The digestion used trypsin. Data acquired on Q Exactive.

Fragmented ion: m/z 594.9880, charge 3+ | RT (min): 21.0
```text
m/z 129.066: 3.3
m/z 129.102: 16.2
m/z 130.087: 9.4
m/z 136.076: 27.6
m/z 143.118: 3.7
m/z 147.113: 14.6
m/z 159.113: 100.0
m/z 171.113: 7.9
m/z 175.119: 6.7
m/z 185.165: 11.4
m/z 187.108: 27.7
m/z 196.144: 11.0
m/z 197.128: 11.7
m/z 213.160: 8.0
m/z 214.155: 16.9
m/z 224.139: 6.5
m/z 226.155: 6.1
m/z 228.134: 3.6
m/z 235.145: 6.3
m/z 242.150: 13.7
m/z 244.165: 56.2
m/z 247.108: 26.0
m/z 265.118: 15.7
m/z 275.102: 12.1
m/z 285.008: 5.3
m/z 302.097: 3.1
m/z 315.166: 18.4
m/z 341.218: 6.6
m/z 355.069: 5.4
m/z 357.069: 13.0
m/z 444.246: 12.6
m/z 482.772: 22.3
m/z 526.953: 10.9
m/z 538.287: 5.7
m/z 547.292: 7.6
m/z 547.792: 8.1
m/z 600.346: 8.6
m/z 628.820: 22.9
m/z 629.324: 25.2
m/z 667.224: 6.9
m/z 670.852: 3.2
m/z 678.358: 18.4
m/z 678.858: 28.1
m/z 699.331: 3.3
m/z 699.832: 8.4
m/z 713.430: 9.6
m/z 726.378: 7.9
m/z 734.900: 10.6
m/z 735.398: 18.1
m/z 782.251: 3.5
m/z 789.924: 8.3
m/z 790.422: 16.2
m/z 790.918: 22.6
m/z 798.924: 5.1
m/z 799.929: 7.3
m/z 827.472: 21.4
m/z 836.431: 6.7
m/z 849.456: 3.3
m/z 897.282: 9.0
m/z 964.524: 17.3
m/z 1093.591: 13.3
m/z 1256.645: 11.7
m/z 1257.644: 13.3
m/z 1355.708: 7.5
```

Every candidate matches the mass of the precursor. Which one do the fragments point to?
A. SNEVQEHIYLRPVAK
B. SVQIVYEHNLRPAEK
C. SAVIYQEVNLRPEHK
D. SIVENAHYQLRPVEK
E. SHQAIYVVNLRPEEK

It's B: SVQIVYEHNLRPAEK. b and y ions matched in the spectrum: 2 for A, 16 for B, 1 for C, 1 for D and 1 for E.

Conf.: 99%
Peak assignments: y1 = 147.113 | y4 = 444.246 | y5 = 600.346 | y6 = 713.430 | y7 = 827.472 | y8 = 964.524 | y8++ = 482.772 | y9++ = 547.292 | y10 = 1256.645 | y10++ = 628.820 | y11 = 1355.708 | y11++ = 678.358 | y12++ = 734.900 | y13++ = 798.924 | b2 = 187.108 | b3 = 315.166 | y1-H2O = 129.102 | y1-NH3 = 130.087 | y9-H2O++ = 538.287 | y13-H2O++ = 789.924 | y13-NH3++ = 790.422 | a2 = 159.113 | internal IV-CO = 185.165 | internal IV = 213.160 | internal QI-CO = 214.155 | internal VQ = 228.134 | internal QI = 242.150 | internal VQI = 341.218 | imm Y = 136.076 | y9++ iso1 = 547.792 | y10++ iso1 = 629.324 | y11++ iso1 = 678.858 | y12++ iso1 = 735.398 | y13-NH3++ iso1 = 790.918 | y10 iso1 = 1257.644